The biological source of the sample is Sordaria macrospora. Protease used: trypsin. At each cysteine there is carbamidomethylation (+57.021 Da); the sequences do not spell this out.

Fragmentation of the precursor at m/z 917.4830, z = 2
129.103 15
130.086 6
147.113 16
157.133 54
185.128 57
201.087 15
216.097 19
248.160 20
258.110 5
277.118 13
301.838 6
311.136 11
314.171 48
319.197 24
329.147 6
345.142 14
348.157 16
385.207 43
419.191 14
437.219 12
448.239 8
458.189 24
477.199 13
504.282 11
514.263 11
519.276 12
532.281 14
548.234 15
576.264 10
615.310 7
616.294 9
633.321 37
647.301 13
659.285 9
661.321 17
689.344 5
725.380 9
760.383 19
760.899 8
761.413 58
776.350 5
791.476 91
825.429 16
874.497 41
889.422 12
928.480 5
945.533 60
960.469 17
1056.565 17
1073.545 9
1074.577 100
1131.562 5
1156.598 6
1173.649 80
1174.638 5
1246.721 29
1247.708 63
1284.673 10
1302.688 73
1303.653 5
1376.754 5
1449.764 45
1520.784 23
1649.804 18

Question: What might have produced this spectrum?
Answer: AIEAFEVEAIKNAEATK
Estimated confidence: very high

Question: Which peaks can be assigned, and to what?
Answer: y1-H2O (129.103); y1-NH3 (130.086); y1 (147.113); a2 (157.133); b2 (185.128); int. EA (201.087); y2 (248.160); int. FE (277.118); b3 (314.171); y3 (319.197); int. EAF (348.157); b4 (385.207); y4 (448.239); int. EAFE (477.199); a5 (504.282); b5-H2O (514.263); y5 (519.276); b5 (532.281); y6-H2O (615.310); y6-NH3 (616.294); y6 (633.321); b6 (661.321); y13²⁺ (725.380); b7 (760.383); y14²⁺ (760.899); y7 (761.413); y15²⁺ (825.429); y8 (874.497); b8 (889.422); y9 (945.533); b9 (960.469); y10-H2O (1056.565); b10 (1073.545); y10 (1074.577); y11 (1173.649); y12-H2O (1284.673); y12 (1302.688); y13 (1449.764); y14 (1520.784)

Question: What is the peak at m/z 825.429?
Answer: m/z 825.429 is assigned as y15²⁺, that is, the last 15 residues (EAFEVEAIKNAEATK), charge 2+.

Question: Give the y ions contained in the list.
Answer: y1, y2, y3, y4, y5, y6, y7, y8, y9, y10, y11, y12, y13, y14 and y15.

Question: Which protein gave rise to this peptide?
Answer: ATP synthase subunit d, mitochondrial (SMACR_01321, A0A8S8ZZT6), residues 91 to 107.